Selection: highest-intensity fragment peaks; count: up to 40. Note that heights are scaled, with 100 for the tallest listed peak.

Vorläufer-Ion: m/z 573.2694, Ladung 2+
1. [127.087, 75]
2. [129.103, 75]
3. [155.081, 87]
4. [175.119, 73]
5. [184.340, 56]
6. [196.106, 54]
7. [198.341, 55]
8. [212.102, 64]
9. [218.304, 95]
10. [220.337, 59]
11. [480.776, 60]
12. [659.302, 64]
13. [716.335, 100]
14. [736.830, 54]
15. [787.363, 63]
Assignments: 175.119 = y1 +R | 659.302 = y6 | 716.335 = y7 +G | 787.363 = y8 +A | 155.081 = b2 +GP | 212.102 = b3 +G | 127.087 = a2
Ranked matches:
* GPGFAGPGSQDR (confidence 0.99)
PTMs: none | Calculated monoisotopic mass: 1144.5261 Da | Mass error: -1.6 ppm | Explained intensity: 51% | Cleavages seen: 6 of 11 | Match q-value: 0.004 | Source protein: 1,3-beta-glucanosyltransferase gel1 (gel1, P0C7S9) | Protein positions: 378-389 | Residues the ladder does not order: G1-P2, P7-D11

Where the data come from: Experimental condition: material: conidial surface peptides (trypsin shaving); medium: potato dextrose agar. Protease used: trypsin. The spectra were recorded on Q Exactive HF.